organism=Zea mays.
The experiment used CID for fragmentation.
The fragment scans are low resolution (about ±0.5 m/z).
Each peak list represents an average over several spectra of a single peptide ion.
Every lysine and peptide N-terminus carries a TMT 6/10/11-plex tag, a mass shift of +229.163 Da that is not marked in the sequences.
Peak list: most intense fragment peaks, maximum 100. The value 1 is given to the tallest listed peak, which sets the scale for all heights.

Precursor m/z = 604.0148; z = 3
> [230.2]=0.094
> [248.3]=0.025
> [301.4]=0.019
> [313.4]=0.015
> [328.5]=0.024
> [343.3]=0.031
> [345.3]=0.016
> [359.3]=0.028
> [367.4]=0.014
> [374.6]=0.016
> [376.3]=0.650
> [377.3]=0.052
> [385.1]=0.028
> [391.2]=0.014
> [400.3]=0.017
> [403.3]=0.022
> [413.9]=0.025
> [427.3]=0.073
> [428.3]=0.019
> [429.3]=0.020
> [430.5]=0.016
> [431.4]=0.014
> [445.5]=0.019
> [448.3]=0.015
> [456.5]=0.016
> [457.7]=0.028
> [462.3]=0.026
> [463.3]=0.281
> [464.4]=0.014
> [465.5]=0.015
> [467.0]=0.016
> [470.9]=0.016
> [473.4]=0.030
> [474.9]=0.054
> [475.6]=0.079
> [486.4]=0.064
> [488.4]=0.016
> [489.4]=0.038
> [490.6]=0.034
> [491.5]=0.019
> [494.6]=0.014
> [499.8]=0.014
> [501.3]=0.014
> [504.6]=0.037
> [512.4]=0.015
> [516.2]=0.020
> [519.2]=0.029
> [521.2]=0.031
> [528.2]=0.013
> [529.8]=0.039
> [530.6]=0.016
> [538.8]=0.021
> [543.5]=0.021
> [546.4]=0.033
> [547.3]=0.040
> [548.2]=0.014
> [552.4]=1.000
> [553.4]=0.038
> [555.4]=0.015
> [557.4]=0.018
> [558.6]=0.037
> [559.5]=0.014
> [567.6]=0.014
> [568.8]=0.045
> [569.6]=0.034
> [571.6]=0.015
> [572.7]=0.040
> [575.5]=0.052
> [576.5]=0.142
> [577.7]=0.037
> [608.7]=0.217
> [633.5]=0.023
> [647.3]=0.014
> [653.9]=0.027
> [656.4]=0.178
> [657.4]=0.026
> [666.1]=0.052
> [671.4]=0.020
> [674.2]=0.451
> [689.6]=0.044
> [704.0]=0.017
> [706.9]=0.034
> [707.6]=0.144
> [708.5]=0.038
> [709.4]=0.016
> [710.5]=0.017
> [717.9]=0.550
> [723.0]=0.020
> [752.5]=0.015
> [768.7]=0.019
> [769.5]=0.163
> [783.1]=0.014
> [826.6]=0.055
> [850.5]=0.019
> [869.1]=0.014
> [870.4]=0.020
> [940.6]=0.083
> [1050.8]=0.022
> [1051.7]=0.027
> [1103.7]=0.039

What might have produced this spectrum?
ANAVAIGNYLMSK (confidence 0.99)

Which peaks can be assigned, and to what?
mz,ion
376.3,y1
463.3,y2
707.6,y4
486.4,b3
656.4,b5
769.5,b6
826.6,b7
413.9,b7^2+
940.6,b8
1103.7,b9
552.4,b9^2+
608.7,b10^2+
674.2,b11^2+
717.9,b12^2+
359.3,y1-17
576.5,y3-18
377.3,y1 isotope
464.4,y2 isotope
577.7,y3-18 isotope
657.4,b5 isotope
708.5,y4 isotope

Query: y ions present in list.
y1, y2 and y4.

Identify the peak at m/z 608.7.
Ion: b10^2+. m/z: 608.7. Corresponds to the first 10 residues (ANAVAIGNYL), charge 2+.

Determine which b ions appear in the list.
b3, b5, b6, b7, b8, b9, b10, b11 and b12.